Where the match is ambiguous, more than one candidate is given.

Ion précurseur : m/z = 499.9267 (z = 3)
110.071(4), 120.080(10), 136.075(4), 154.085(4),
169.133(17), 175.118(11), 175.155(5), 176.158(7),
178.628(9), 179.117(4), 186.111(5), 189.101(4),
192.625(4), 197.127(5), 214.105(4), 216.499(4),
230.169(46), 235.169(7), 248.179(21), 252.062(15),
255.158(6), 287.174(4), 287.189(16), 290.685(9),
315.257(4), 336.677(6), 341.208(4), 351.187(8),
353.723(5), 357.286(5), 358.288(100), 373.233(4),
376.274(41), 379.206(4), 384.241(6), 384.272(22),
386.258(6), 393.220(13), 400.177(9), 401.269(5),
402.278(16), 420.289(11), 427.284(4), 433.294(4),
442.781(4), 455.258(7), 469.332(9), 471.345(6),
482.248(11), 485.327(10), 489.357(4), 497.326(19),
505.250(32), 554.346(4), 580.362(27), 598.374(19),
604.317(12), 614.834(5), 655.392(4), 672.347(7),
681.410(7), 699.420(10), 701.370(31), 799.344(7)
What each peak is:
175.118  y1
379.206  y3
799.344  y7
400.177  y7(2+)
287.189  b1
384.241  b2
497.326  b3
598.374  b4
699.420  b5
505.250  y5-98
604.317  y6-98
701.370  y7-98
351.187  y7-98(2+)
580.362  b4-18
681.410  b5-18
469.332  a3
120.080  imm. F
230.169  tag ion
Interpretation: [TMT6plex]-GPITTPVGS[Phospho]GFR
Confidence: 99%
Lower-ranked matches: none in contention
PTMs: a TMT 6/10/11-plex tag on the N-terminus and phosphorylation on S9
Formula: C61[13C]4H106N16[15N]O21P
Protein's organism: Clostridium acetobutylicum
Precursor neutral mass: 1496.758 Da
Order not shown by the fragments: P6-S9, G10-F11

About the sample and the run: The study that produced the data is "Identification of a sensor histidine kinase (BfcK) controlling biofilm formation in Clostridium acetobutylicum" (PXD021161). The sample was prepared from Clostridium acetobutylicum. Phosphoproteomic comparison of Clostridium acetobutylicum strains, including a histidine kinase (bfcK) disruptant that loses biofilm formation, grown in P2 medium. Cells were sampled at 12 h (exponential) and 36 h (solventogenesis) and analysed by TMT-labelled proteomics and phosphoproteomics. Cells ground in liquid nitrogen, lysed in urea, trypsin digested, TMT labelled, high-pH reverse-phase fractionation, IMAC phosphopeptide enrichment, LC-MS/MS on Q Exactive. Sample conditions: medium: P2 fermentation medium. Digestion protease: trypsin. Note that the data were acquired on Q Exactive with HCD fragmentation.